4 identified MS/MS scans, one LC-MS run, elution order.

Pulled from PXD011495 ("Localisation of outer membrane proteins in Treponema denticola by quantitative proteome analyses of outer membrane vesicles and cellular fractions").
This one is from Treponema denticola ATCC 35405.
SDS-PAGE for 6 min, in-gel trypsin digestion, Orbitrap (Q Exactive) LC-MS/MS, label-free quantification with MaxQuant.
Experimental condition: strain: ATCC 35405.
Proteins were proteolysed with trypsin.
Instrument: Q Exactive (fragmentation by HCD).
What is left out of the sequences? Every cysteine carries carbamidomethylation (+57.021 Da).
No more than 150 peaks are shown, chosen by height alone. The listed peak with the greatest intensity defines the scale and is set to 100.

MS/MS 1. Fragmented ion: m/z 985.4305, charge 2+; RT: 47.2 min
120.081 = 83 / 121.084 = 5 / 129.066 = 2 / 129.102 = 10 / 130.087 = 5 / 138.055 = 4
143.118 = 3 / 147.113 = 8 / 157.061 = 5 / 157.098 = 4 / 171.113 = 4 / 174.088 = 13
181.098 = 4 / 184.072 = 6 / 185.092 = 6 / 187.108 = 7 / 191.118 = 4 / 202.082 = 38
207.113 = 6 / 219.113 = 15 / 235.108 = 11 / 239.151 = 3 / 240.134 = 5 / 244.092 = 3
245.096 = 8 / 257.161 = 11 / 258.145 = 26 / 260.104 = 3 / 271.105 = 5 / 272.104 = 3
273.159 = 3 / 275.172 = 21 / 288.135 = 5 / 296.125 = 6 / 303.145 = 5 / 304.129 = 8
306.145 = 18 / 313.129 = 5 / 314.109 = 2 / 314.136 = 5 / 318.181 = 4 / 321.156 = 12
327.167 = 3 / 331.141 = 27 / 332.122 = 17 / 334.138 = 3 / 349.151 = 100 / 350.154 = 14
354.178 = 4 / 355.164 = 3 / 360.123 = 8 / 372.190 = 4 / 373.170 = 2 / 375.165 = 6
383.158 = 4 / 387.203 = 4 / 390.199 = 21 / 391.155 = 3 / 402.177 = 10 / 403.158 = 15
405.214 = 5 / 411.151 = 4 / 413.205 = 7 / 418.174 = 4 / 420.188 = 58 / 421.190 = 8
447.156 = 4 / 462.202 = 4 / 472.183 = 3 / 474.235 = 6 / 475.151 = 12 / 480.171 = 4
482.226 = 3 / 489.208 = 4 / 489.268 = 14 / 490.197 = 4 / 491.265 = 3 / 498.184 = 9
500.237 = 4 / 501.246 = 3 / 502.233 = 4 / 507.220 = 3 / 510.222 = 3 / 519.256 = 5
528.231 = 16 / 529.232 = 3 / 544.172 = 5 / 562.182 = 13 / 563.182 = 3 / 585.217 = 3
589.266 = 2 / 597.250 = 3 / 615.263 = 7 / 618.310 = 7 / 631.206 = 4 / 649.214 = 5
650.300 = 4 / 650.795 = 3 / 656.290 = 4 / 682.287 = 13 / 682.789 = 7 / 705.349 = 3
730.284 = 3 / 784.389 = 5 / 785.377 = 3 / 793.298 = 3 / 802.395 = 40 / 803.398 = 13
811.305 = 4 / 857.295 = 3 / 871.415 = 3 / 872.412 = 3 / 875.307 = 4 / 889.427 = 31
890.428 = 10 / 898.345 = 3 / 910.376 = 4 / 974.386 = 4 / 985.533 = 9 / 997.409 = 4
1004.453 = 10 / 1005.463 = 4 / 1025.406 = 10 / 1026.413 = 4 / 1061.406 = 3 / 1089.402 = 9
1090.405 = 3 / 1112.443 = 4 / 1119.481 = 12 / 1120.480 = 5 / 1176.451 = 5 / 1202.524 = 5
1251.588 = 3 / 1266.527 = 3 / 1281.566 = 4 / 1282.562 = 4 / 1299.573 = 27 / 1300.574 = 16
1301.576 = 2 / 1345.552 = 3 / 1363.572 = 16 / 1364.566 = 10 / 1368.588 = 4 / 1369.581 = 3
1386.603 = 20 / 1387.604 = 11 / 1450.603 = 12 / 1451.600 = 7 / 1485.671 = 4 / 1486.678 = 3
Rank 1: NSFAVSPM[Oxidation]DDSPSEVDQK at M+1
Probability correct: 99%
Mods: oxidation on M8; Elemental formula: C81H125N21O34S; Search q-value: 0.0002; Organism: Treponema denticola; Precursor neutral mass: 1968.846 Da (M+1 peak); Residues whose order the peaks leave open: N1-S2
Matched peaks: 120.081 [immonium F]; 121.084 [immonium F+i]; 129.102 [y1-H2O]; 130.087 [y1-NH3]; 143.118 [int. AV-CO]; 147.113 [y1]; 157.098 [int. SP-CO]; 171.113 [int. AV]; 174.088 [a2]; 184.072 [b2-H2O]; 185.092 [int. SP]; 187.108 [int. VS]; 191.118 [int. FA-CO]; 202.082 [b2]; 207.113 [int. SF-CO]; 219.113 [int. FA]; 235.108 [int. SF]; 244.092 [int. DQ]; 245.096 [int. PM[Oxidation]]; 257.161 [y2-H2O]; 258.145 [y2-NH3]; 275.172 [y2]; 288.135 [int. SFA-H2O]; 296.125 [int. PSE-H2O]; 306.145 [int. SFA]; 314.136 [int. PSE]; 318.181 [int. FAV]; 321.156 [a3]; 331.141 [b3-H2O]; 332.122 [b3-NH3]; 349.151 [b3]; 350.154 [b3+i]; 360.123 [int. PM[Oxidation]D]; 372.190 [y3-H2O]; 373.170 [y3-NH3]; 390.199 [y3]; 402.177 [b4-H2O]; 403.158 [b4-NH3]; 405.214 [int. SFAV]; 413.205 [int. PSEV]; 420.188 [b4]; 421.190 [b4+i]; 447.156 [int. SPM[Oxidation]D]; 475.151 [int. PM[Oxidation]DD]; 489.268 [y4]; 491.265 [a5]; 501.246 [b5-H2O]; 502.233 [b5-NH3]; 519.256 [b5]; 528.231 [int. PSEVD]; 529.232 [int. PSEVD+i]; 562.182 [int. PM[Oxidation]DDS]; 563.182 [int. PM[Oxidation]DDS+i]; 589.266 [b6-NH3]; 618.310 [y5]; 656.290 [int. PSEVDQ]; 682.287 [y12^2]; 682.789 [y12^2+i]; 705.349 [y6]; 784.389 [y7-H2O]; 802.395 [y7]; 803.398 [y7+i]; 871.415 [y8-H2O]; 872.412 [y8-H2O+i]; 889.427 [y8]; 890.428 [y8+i]; 1004.453 [y9]; 1005.463 [y9+i]; 1119.481 [y10]; 1120.480 [y10+i]; 1202.524 [y11-CH4SO]; 1266.527 [y11]; 1299.573 [y12-CH4SO]; 1300.574 [y12-CH4SO+i]; 1301.576 [y12-CH4SO+2i]; 1345.552 [y12-H2O]; 1363.572 [y12]; 1364.566 [y12+i]; 1386.603 [y13-CH4SO]; 1387.604 [y13-CH4SO+i]; 1450.603 [y13]; 1451.600 [y13+i]; 1485.671 [y14-CH4SO]; 1486.678 [y14-CH4SO+i]

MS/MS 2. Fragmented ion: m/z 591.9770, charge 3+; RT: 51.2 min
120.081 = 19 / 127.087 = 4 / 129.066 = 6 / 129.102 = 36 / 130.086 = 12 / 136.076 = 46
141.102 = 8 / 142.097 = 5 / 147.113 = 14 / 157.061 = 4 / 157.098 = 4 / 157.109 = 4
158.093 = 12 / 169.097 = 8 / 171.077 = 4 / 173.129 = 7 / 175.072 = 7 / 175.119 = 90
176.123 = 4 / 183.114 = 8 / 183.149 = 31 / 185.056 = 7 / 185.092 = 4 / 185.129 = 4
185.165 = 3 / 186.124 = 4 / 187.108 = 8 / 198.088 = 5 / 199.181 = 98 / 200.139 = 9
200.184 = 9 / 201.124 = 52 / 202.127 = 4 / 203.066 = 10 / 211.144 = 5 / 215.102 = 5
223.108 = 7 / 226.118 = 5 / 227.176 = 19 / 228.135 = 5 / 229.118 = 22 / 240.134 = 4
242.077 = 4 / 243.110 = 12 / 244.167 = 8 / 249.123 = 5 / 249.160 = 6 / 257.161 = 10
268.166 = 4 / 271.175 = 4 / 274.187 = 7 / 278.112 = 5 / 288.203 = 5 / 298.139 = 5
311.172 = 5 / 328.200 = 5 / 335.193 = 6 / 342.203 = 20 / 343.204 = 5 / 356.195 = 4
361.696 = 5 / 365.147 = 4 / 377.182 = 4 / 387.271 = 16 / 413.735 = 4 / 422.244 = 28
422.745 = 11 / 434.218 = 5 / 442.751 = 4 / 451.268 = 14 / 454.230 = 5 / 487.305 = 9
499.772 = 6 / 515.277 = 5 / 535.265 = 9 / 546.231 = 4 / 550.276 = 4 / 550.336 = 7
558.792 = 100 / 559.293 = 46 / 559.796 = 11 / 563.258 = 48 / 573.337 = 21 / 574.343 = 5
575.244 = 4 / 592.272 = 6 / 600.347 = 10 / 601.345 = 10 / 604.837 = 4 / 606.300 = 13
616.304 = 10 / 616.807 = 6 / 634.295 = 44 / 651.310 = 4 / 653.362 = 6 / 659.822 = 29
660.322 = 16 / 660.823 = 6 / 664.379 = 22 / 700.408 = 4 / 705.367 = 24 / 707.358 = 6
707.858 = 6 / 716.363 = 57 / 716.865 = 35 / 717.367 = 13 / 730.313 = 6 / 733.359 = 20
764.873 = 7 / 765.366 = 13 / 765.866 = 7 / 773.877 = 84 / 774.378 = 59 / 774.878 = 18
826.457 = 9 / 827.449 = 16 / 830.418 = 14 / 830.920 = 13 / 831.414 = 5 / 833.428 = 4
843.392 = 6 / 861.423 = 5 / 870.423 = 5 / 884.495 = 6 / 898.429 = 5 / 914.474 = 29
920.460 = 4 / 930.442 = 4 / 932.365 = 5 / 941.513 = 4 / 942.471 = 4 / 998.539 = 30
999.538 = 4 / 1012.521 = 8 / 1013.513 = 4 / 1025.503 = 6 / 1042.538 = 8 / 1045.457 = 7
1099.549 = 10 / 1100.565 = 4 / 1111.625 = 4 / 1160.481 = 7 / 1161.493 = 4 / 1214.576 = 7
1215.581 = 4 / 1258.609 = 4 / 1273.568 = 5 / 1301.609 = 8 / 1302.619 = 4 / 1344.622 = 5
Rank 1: IIDLSDSGENRGEIVR at M+1
Probability correct: 99%
Mods: none; Elemental formula: C73H125N23O28; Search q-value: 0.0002; Organism: Treponema denticola; Precursor neutral mass: 1772.909 Da (M+1 peak); Residues whose order the peaks leave open: G8-E9, N10-R11, G12-E13
Matched peaks: 157.109 [y1-H2O]; 158.093 [y1-NH3]; 173.129 [int. LS-CO]; 175.072 [int. SD-CO]; 175.119 [y1]; 176.123 [y1+i]; 183.114 [int. LS-H2O]; 185.056 [int. SD-H2O]; 199.181 [a2]; 200.184 [a2+i]; 201.124 [int. LS]; 202.127 [int. LS+i]; 203.066 [int. SD]; 227.176 [b2]; 229.118 [int. ID]; 257.161 [y2-NH3]; 274.187 [y2]; 342.203 [b3]; 343.204 [b3+i]; 387.271 [y3]; 413.735 [y7-NH3^2]; 422.244 [y7^2]; 422.745 [y7^2+i]; 515.277 [y9^2]; 550.276 [y10-NH3^2]; 558.792 [y10^2]; 559.293 [y10^2+i]; 559.796 [y10^2+2i]; 573.337 [y5]; 574.343 [y5+i]; 616.304 [y11^2]; 616.807 [y11^2+i]; 651.310 [y12-NH3^2]; 659.822 [y12^2]; 660.322 [y12^2+i]; 660.823 [y12^2+2i]; 707.358 [y13-H2O^2]; 707.858 [y13-H2O^2+i]; 716.363 [y13^2]; 716.865 [y13^2+i]; 717.367 [y13^2+2i]; 764.873 [y14-H2O^2]; 765.366 [y14-NH3^2]; 765.866 [y14-NH3^2+i]; 773.877 [y14^2]; 774.378 [y14^2+i]; 774.878 [y14^2+2i]; 826.457 [y7-NH3]; 830.418 [y15^2]; 830.920 [y15^2+i]; 831.414 [y15^2+2i]; 930.442 [b9]; 1012.521 [y9-NH3]; 1099.549 [y10-NH3]; 1214.576 [y11-NH3]; 1215.581 [y11-NH3+i]; 1301.609 [y12-NH3]; 1302.619 [y12-NH3+i]

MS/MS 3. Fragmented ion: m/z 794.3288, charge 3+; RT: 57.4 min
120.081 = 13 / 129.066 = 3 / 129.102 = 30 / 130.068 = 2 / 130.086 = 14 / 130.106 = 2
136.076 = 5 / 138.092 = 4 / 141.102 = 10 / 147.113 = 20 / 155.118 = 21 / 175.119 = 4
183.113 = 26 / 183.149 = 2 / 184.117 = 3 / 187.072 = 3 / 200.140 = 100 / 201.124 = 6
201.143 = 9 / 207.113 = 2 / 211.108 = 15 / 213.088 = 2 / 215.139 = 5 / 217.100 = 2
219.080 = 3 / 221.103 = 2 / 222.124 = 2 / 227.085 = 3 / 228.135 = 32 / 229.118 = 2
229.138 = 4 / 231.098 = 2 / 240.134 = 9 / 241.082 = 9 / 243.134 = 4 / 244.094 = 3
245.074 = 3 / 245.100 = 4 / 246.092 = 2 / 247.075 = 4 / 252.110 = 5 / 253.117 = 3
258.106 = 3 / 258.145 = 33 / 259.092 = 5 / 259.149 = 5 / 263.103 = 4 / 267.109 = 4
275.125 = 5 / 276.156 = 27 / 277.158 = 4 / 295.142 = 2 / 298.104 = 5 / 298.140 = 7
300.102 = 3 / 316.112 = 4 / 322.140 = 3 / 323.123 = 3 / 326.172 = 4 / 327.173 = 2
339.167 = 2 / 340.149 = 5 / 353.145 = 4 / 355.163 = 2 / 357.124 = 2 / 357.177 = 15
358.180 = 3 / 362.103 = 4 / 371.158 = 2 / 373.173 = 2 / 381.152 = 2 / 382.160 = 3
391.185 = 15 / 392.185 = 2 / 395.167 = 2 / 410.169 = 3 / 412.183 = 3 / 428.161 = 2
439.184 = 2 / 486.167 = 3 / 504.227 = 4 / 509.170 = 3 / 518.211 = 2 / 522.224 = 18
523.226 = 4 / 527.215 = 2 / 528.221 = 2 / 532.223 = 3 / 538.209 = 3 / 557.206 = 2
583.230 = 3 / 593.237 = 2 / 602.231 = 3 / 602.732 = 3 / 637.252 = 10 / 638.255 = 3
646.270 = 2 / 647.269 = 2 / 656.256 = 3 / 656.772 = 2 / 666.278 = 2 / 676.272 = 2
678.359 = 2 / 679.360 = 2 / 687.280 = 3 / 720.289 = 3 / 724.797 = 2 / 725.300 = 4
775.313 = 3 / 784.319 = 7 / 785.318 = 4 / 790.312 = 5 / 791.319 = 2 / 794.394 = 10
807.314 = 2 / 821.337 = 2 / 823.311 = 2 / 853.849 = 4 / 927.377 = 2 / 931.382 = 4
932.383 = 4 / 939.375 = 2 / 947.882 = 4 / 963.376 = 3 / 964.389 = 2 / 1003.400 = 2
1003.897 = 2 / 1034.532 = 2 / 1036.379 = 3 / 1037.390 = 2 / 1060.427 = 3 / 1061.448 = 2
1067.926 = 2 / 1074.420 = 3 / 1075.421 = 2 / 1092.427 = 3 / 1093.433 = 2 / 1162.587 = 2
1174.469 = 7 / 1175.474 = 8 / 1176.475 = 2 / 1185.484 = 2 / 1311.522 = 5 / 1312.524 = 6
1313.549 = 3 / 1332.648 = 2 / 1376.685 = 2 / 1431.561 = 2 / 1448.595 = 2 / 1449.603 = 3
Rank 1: NLEEGMGAEHHNEFFDMDEK at M+2
Probability correct: 90%
Other contenders: NLEEGMGAEHHN[Deamidated]EFFDMDEK at M+1 (5%)
Mods: none; Elemental formula: C100H143N27O37S2; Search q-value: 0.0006; Organism: Treponema denticola; Precursor neutral mass: 2379.965 Da (M+2 peak); Residues whose order the peaks leave open: N1-L2, E4-E9
Matched peaks for the leading candidate: 120.081 [immonium F]; 129.066 [int. GA]; 129.102 [y1-H2O]; 130.086 [y1-NH3]; 130.106 [y1-H2O+i]; 147.113 [y1]; 187.072 [int. EG]; 200.140 [a2]; 201.143 [a2+i]; 211.108 [b2-NH3]; 215.139 [int. LE-CO]; 219.080 [int. DM-CO]; 228.135 [b2]; 229.138 [b2+i]; 231.098 [int. EE-CO]; 241.082 [int. EE-H2O]; 243.134 [int. LE]; 244.094 [int. NE]; 246.092 [int. GMG]; 247.075 [int. DM]; 252.110 [int. HN]; 258.145 [y2-H2O]; 259.092 [int. EE]; 259.149 [y2-H2O+i]; 263.103 [int. FD]; 267.109 [int. EH]; 275.125 [int. HH]; 276.156 [y2]; 277.158 [y2+i]; 295.142 [int. FF]; 298.104 [int. EEG-H2O]; 316.112 [int. EEG]; 339.167 [b3-H2O]; 340.149 [b3-NH3]; 357.177 [b3]; 358.180 [b3+i]; 362.103 [int. DMD]; 373.173 [y3-H2O]; 381.152 [int. HNE]; 391.185 [y3]; 392.185 [y3+i]; 395.167 [int. GAEH]; 410.169 [int. FFD]; 509.170 [int. FDMD]; 518.211 [int. EHHN]; 522.224 [y4]; 523.226 [y4+i]; 528.221 [int. HNEF]; 637.252 [y5]; 638.255 [y5+i]; 647.269 [y10-H2O^2]; 724.797 [b13^2]; 725.300 [b13^2+i]; 784.319 [y6]; 785.318 [y6+i]; 931.382 [b9]; 932.383 [b9+i]; 1003.400 [y17-NH3^2]; 1003.897 [y17-NH3^2+i]; 1060.427 [y8]; 1174.469 [y9]; 1175.474 [y9+i]; 1176.475 [y9+2i]; 1311.522 [y10]; 1312.524 [y10+i]; 1431.561 [b13-NH3]; 1448.595 [b13]; 1449.603 [b13+i]

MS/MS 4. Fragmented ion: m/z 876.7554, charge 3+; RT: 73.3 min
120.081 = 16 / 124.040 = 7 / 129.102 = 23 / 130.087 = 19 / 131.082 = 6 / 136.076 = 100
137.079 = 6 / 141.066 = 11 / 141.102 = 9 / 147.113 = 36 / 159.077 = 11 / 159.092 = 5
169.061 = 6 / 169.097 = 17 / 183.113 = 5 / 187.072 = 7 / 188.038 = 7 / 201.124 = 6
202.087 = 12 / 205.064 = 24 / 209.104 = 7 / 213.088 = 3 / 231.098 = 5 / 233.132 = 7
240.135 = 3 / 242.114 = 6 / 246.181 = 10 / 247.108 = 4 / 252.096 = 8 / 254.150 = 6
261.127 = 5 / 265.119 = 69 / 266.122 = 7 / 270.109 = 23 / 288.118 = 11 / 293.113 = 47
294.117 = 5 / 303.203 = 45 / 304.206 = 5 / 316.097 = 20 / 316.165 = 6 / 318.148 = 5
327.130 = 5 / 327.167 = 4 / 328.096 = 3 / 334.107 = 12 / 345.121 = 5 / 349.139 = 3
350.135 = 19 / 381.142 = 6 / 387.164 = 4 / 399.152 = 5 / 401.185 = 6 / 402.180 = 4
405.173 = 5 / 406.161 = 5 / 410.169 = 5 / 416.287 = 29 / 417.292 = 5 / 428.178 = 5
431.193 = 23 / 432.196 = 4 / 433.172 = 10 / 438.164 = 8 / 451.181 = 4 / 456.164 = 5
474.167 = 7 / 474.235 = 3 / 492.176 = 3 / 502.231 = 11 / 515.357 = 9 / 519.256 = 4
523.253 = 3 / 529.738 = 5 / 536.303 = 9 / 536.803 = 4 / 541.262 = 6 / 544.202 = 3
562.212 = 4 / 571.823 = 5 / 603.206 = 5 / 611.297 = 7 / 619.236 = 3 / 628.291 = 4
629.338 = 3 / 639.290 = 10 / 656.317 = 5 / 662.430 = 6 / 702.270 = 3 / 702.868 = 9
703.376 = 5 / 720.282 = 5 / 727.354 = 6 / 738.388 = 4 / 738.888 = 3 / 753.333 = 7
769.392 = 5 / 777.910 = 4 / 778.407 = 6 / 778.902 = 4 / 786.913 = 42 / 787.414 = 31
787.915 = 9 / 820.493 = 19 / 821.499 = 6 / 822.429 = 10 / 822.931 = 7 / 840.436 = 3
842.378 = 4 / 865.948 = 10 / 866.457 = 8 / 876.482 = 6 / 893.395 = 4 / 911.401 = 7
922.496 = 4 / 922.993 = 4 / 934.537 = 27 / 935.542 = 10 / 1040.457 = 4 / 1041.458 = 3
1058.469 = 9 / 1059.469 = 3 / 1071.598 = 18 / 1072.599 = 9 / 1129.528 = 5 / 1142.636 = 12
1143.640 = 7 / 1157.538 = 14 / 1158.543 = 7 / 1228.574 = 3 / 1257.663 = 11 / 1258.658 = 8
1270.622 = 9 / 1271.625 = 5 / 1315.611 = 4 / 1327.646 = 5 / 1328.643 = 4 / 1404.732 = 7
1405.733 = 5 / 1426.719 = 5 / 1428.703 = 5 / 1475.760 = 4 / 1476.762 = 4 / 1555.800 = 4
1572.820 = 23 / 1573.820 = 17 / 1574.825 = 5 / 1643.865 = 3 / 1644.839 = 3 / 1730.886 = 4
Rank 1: YEGTEGM[Oxidation]ISAPAFDAHNGTFVIGVK at M+1
Probability correct: 99%
Mods: oxidation on M7; Elemental formula: C117H175N29O38S; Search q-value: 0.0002; Organism: Treponema denticola; Precursor neutral mass: 2627.244 Da (M+1 peak); Residues whose order the peaks leave open: Y1-E2, E5-M7, G18-T19
Matched peaks: 120.081 [immonium F]; 129.102 [y1-H2O]; 130.087 [y1-NH3]; 131.082 [int. GT-CO]; 136.076 [immonium Y]; 137.079 [immonium Y+i]; 141.066 [int. GT-H2O]; 141.102 [int. AP-CO]; 147.113 [y1]; 159.077 [int. GT]; 169.061 [int. EG-H2O]; 169.097 [int. AP]; 183.113 [int. IS-H2O]; 187.072 [int. EG]; 201.124 [int. IS]; 205.064 [int. GM[Oxidation]]; 209.104 [int. AH]; 213.088 [int. TE-H2O]; 231.098 [int. TE]; 233.132 [int. M[Oxidation]I-CO]; 240.135 [int. APA]; 246.181 [y2]; 261.127 [int. M[Oxidation]I]; 265.119 [a2]; 266.122 [a2+i]; 270.109 [int. EGT-H2O]; 288.118 [int. EGT]; 293.113 [b2]; 294.117 [b2+i]; 303.203 [y3]; 304.206 [y3+i]; 316.097 [int. EGM[Oxidation]-H2O]; 316.165 [int. PAF]; 318.148 [int. GM[Oxidation]I]; 327.167 [int. SAPA]; 334.107 [int. EGM[Oxidation]]; 350.135 [b3]; 416.287 [y4]; 417.292 [y4+i]; 431.193 [int. PAFD]; 432.196 [int. PAFD+i]; 433.172 [b4-H2O]; 451.181 [b4]; 502.231 [int. PAFDA]; 515.357 [y5]; 536.303 [y10^2]; 536.803 [y10^2+i]; 562.212 [b5-H2O]; 571.823 [y11^2]; 619.236 [b6-H2O]; 629.338 [y12^2]; 639.290 [int. PAFDAH]; 662.430 [y6]; 702.868 [y13^2]; 720.282 [b7-CH4SO]; 738.388 [y14^2]; 738.888 [y14^2+i]; 777.910 [y15-H2O^2]; 778.407 [y15-NH3^2]; 778.902 [y15-NH3^2+i]; 786.913 [y15^2]; 787.414 [y15^2+i]; 787.915 [y15^2+2i]; 820.493 [y8]; 821.499 [y8+i]; 822.429 [y16^2]; 822.931 [y16^2+i]; 865.948 [y17^2]; 866.457 [y17^2+i]; 922.496 [y18^2]; 922.993 [y18^2+i]; 934.537 [y9]; 935.542 [y9+i]; 1071.598 [y10]; 1072.599 [y10+i]; 1142.636 [y11]; 1143.640 [y11+i]; 1257.663 [y12]; 1258.658 [y12+i]; 1404.732 [y13]; 1405.733 [y13+i]; 1475.760 [y14]; 1476.762 [y14+i]; 1555.800 [y15-NH3]; 1572.820 [y15]; 1573.820 [y15+i]; 1574.825 [y15+2i]; 1643.865 [y16]; 1730.886 [y17]